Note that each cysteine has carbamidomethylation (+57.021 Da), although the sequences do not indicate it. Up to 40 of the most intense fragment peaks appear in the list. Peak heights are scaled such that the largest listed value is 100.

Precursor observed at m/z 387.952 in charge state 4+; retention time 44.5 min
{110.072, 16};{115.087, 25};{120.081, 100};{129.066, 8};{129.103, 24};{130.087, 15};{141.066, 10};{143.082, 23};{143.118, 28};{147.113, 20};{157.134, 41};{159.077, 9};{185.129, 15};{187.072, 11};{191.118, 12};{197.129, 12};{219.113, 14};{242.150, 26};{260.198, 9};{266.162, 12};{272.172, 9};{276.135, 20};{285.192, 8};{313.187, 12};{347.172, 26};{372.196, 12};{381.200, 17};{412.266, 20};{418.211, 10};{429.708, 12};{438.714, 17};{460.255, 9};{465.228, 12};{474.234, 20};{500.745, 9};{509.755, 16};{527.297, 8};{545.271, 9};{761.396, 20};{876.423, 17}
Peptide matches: {"AIGAFAAADSFDHKK": "very high, 99%"}
Modifications: none
Chemical formula: C70H105N19O21
Monoisotopic mass: 1547.7732 Da
Bonds covered: 11 of 14
Source protein: Parvalbumin alpha (Pvalb, P32848)
Location: 15-29
Taxon: Mus musculus
Stretches of unproven order: A1-I2, S10-F11, H13-K14
Explained peaks:
{110.072, 16} imm. H;{115.087, 25} int AA-CO;{120.081, 100} imm. F;{129.066, 8} int GA;{129.103, 24} y1-H2O;{130.087, 15} y1-NH3;{141.066, 10} unassigned;{143.082, 23} int AA;{143.118, 28} unassigned;{147.113, 20} y1;{157.134, 41} a2;{159.077, 9} int AD-CO;{185.129, 15} b2;{187.072, 11} int AD;{191.118, 12} int AF-CO;{197.129, 12} unassigned;{219.113, 14} int AF;{242.150, 26} b3;{260.198, 9} unassigned;{266.162, 12} int HK;{272.172, 9} unassigned;{276.135, 20} int GAF;{285.192, 8} a4;{313.187, 12} b4;{347.172, 26} int GAFA;{372.196, 12} y6-H2O(2+);{381.200, 17} y6(2+);{412.266, 20} y3;{418.211, 10} unassigned;{429.708, 12} y7-H2O(2+);{438.714, 17} y7(2+);{460.255, 9} b5;{465.228, 12} y8-H2O(2+);{474.234, 20} y8(2+);{500.745, 9} y9-H2O(2+);{509.755, 16} y9(2+);{527.297, 8} y4;{545.271, 9} y10(2+);{761.396, 20} y6;{876.423, 17} y7

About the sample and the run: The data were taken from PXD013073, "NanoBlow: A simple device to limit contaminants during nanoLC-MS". This one is from Mus musculus. Whole mouse brain lysed in SDC, reduced/alkylated, trypsin digested, HLB-SPE cleanup; Easy-nLC 1000 with 7 cm C18-AQ column, 12 or 120 min gradients, Q Exactive positive mode, top-15 DDA HCD. Conditions of this sample: material: brain tryptic digest; dose: 100 ng peptide injected. Protease for the digest: trypsin. Spectra from Q Exactive, fragmentation method HCD.